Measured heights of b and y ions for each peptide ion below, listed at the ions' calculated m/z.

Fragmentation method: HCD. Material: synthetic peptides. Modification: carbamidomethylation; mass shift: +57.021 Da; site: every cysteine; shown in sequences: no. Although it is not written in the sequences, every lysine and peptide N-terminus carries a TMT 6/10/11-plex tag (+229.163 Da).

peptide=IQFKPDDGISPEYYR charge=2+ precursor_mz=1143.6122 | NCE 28
| 175.119 | 12 | <y1>
| 338.182 | 2 | <y2>
| 343.254 | 18 | <b1>
| 471.313 | 14 | <b2>
| 501.246 | 13 | <y3>
| 618.381 | 7 | <b3>
| 651.877 | 5 | <b7^2>
| 727.341 | 10 | <y5>
| 736.929 | 2 | <b9^2>
| 780.445 | 4 | <b10^2>
| 814.373 | 7 | <y6>
| 834.925 | 3 | <y12^2>
| 893.493 | 6 | <b12^2>
| 908.459 | 5 | <y13^2>
| 927.457 | 1 | <y7>
| 972.489 | 13 | <y14^2>
| 975.025 | 5 | <b13^2>
| 975.639 | 34 | <b4>
| 984.479 | 100 | <y8>
| 1056.556 | 7 | <b14^2>
| 1099.505 | 42 | <y9>
| 1187.719 | 29 | <b6>
| 1214.532 | 2 | <y10>
| 1302.746 | 56 | <b7>
| 1311.585 | 38 | <y11>
| 1359.767 | 2 | <b8>
| 1472.851 | 5 | <b9>
| 1559.883 | 4 | <b10>
| 1668.843 | 4 | <y12>
| 1785.979 | 4 | <b12>
| 1815.911 | 5 | <y13>
| 1943.970 | 5 | <y14>

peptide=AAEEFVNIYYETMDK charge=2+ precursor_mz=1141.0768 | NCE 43
| 301.207 | 57 | <b1>
| 372.244 | 40 | <b2>
| 376.276 | 74 | <y1>
| 491.303 | 14 | <y2>
| 501.287 | 56 | <b3>
| 622.343 | 8 | <y3>
| 630.330 | 100 | <b4>
| 723.391 | 12 | <y4>
| 777.398 | 65 | <b5>
| 852.433 | 5 | <y5>
| 876.466 | 31 | <b6>
| 990.509 | 44 | <b7>
| 1015.497 | 4 | <y6>
| 1103.593 | 6 | <b8>

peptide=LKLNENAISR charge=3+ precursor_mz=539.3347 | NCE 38
| 175.119 | 59 | <y1>
| 262.151 | 10 | <y2>
| 343.254 | 18 | <b1>
| 350.760 | 30 | <b2^2>
| 375.235 | 6 | <y3>
| 407.302 | 19 | <b3^2>
| 446.272 | 29 | <y4>
| 464.323 | 30 | <b4^2>
| 528.845 | 52 | <b5^2>
| 560.315 | 26 | <y5>
| 585.866 | 100 | <b6^2>
| 621.385 | 97 | <b7^2>
| 637.375 | 31 | <y9^2>
| 677.927 | 24 | <b8^2>
| 689.358 | 11 | <y6>
| 700.512 | 2 | <b2>
| 721.443 | 33 | <b9^2>
| 803.401 | 14 | <y7>
| 916.485 | 11 | <y8>

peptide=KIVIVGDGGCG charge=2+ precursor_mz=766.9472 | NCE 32
| 236.070 | 51 | <y2>
| 293.091 | 7 | <y3>
| 350.113 | 6 | <y4>
| 465.140 | 3 | <y5>
| 506.370 | 60 | <b5^2>
| 522.161 | 14 | <y6>
| 534.881 | 16 | <b6^2>
| 587.428 | 25 | <b1>
| 592.394 | 100 | <b7^2>
| 620.905 | 25 | <b8^2>
| 621.230 | 9 | <y7>
| 649.416 | 28 | <b9^2>
| 700.512 | 19 | <b2>
| 729.431 | 11 | <b10^2>
| 734.314 | 3 | <y8>
| 799.581 | 31 | <b3>
| 912.665 | 26 | <b4>
| 1011.733 | 16 | <b5>
| 1068.755 | 4 | <b6>
| 1183.781 | 7 | <b7>
| 1240.803 | 3 | <b8>
| 1297.824 | 5 | <b9>

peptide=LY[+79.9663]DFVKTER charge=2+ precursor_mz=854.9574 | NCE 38
| 175.119 | 100 | <y1>
| 304.162 | 19 | <y2>
| 343.254 | 58 | <b1>
| 381.737 | 1 | <y4^2>
| 405.209 | 35 | <y3>
| 431.271 | 1 | <y5^2>
| 504.806 | 26 | <y6^2>
| 562.319 | 3 | <y7^2>
| 586.284 | 14 | <b2>
| 652.856 | 15 | <b6^2>
| 683.834 | 7 | <y8^2>
| 701.311 | 99 | <b3>
| 703.380 | 2 | <b7^2>
| 762.467 | 23 | <y4>
| 767.902 | 30 | <b8^2>
| 848.379 | 17 | <b4>
| 861.536 | 10 | <y5>
| 947.448 | 14 | <b5>
| 1008.604 | 59 | <y6>
| 1123.631 | 8 | <y7>
| 1304.706 | 4 | <b6>
| 1366.661 | 6 | <y8>
| 1534.796 | 8 | <b8>

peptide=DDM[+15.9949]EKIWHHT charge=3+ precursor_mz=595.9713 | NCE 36
| 120.066 | 2 | <y1>
| 257.124 | 100 | <y2>
| 345.197 | 11 | <b1>
| 394.183 | 14 | <y3>
| 460.224 | 29 | <b2>
| 525.806 | 1 | <y6^2>
| 547.284 | 37 | <b5^2>
| 580.263 | 1 | <y4>
| 590.327 | 17 | <y7^2>
| 603.826 | 50 | <b6^2>
| 607.260 | 3 | <b3>
| 663.845 | 1 | <y8^2>
| 696.865 | 47 | <b7^2>
| 736.302 | 2 | <b4>
| 765.395 | 36 | <b8^2>
| 1093.560 | 1 | <b5>
| 1206.644 | 1 | <b6>

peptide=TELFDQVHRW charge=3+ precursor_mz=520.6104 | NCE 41
| 249.632 | 7 | <y3^2>
| 331.218 | 13 | <b1>
| 361.198 | 13 | <y2>
| 460.260 | 100 | <b2>
| 498.257 | 31 | <y3>
| 573.345 | 64 | <b3>
| 597.326 | 17 | <y4>
| 720.413 | 12 | <b4>
| 725.384 | 13 | <y5>
| 835.440 | 29 | <b5>
| 840.411 | 12 | <y6>
| 963.498 | 5 | <b6>
| 987.480 | 3 | <y7>

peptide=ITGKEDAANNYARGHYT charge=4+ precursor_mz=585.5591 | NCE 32
| 120.066 | 2 | <y1>
| 283.129 | 11 | <y2>
| 429.794 | 2 | <b4^2>
| 491.230 | 1 | <y8^2>
| 494.316 | 2 | <b5^2>
| 548.252 | 1 | <y9^2>
| 551.829 | 17 | <b6^2>
| 587.348 | 15 | <b7^2>
| 621.676 | 4 | <b13^3>
| 622.866 | 12 | <b8^2>
| 633.310 | 1 | <y5>
| 640.683 | 6 | <b14^3>
| 679.888 | 10 | <b9^2>
| 686.369 | 100 | <b15^3>
| 704.347 | 7 | <y6>
| 736.909 | 8 | <b10^2>
| 740.724 | 3 | <b16^3>
| 867.411 | 2 | <y7>
| 981.454 | 1 | <y8>